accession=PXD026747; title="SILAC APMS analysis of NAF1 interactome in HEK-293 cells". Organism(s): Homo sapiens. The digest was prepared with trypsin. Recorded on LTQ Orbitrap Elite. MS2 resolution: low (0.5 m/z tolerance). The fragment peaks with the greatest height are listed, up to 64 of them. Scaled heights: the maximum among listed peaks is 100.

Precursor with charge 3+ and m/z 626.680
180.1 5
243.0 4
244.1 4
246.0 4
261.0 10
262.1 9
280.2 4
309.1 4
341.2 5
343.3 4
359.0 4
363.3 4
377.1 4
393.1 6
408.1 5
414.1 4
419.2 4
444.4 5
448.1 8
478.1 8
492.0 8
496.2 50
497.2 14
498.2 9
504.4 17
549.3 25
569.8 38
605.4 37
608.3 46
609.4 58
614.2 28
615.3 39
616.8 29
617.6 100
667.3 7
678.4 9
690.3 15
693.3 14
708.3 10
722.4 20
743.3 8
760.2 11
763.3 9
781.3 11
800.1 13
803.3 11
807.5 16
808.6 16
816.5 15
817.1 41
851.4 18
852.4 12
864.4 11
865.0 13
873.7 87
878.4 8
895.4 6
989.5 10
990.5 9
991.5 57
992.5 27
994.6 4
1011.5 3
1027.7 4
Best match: K[+4.0251]LNYEENK[+4.0251]EESLLEK[+4.0251]
Confidence in the match: high, 99%
Could also be: none in contention
Formula: C81H120[2H]12N20O30 | Organism: Homo sapiens | Observed mass: 1877.018 Da
Fragment assignments:
| m/z | ion |
|---|---|
| 280.2 | y2 |
| 393.1 | y3 |
| 496.2 | b12^3+ |
| 549.3 | y9^2+ |
| 569.8 | b9-H2O^2+ |
| 614.2 | y10^2+ |
| 722.4 | y6 |
| 743.3 | b12^2+ |
| 760.2 | y12^2+ |
| 763.3 | b6-H2O |
| 781.3 | b6 |
| 800.1 | b13^2+ |
| 817.1 | y13^2+ |
| 851.4 | y7 |
| 852.4 | y7 M+1 |
| 864.4 | b14^2+ or y14-H2O^2+ |
| 873.7 | y14^2+ |
| 878.4 | b7-NH3 |
| 895.4 | b7 |
| 1027.7 | b8 |